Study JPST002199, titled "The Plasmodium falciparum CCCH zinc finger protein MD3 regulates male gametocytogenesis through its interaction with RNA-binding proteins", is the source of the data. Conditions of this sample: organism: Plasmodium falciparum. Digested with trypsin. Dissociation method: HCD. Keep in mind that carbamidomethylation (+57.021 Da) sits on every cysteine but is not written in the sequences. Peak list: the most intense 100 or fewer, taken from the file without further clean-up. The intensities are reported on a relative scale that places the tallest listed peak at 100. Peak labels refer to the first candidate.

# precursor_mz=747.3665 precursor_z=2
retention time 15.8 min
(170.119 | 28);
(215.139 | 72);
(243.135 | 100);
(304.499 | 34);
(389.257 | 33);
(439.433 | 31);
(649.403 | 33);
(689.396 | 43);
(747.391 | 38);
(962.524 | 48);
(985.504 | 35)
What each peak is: a2 (215.139) | b2 (243.135) | y3 (389.257) | y6 (689.396) | y9 (962.524)
Suggested sequence: LEECSSVNVSNKK
P(correct): 0.90
Modifications: only the fixed ones
Elemental formula: C60H104N18O24S
Theoretical neutral mass: 1492.7192 Da
Precursor error: -0.5 ppm
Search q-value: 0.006
Neutral mass: 1492.718 Da
Residues whose order the peaks leave open: L1-E2, E3-C4, S5-V7, N8-S10, N11-K13